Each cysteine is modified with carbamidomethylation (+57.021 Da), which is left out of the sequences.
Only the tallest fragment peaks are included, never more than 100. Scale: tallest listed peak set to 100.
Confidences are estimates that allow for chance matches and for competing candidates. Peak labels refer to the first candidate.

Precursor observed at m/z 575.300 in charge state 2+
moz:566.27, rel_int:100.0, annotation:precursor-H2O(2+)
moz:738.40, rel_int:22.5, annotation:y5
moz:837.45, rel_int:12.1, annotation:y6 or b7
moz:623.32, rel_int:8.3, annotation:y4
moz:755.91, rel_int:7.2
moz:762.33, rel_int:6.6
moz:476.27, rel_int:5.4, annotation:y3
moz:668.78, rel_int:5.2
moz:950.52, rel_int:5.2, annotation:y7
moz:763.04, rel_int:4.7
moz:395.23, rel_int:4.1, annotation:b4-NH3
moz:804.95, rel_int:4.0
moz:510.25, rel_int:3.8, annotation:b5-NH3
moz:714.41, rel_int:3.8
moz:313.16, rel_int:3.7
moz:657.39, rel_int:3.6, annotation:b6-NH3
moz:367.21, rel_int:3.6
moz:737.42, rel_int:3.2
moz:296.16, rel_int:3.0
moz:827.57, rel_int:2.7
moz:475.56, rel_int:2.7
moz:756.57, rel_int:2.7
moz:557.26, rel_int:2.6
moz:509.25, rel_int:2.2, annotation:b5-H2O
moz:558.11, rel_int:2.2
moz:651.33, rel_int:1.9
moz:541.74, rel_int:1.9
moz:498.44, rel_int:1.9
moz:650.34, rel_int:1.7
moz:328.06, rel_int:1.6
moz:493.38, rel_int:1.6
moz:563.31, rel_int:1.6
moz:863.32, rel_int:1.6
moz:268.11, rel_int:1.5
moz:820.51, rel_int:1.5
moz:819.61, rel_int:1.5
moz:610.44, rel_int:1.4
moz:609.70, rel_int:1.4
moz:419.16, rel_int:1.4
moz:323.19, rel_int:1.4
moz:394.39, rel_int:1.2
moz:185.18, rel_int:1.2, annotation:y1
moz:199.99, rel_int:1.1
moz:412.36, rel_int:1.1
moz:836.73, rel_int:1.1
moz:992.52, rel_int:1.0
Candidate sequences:
#1 QAIVDFYQR[Label:13C(6)15N(4)] (very strong, 99%)
PTMs: a heavy SILAC label on R9
Molecular formula: C46[13C]6H78N10[15N]4O15
Theoretical neutral mass: 1148.5854 Da
Explained intensity: 66%
Cleavages seen: 5 of 8
Organism: Staphylococcus aureus
Observed mass: 1148.585 Da

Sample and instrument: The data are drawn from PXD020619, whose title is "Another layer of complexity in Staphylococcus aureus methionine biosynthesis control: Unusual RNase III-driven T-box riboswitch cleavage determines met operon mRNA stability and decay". Sample from Staphylococcus aureus subsp. aureus str. Newman. Sample details: strain: Newman; material: cells; medium: chemically defined medium without methionine; treatment: methionine addition after methionine deprivation; dose: 10 mM methionine. Proteins were subjected to digestion with trypsin. Fragment masses are of low resolution, good to about 0.5 m/z.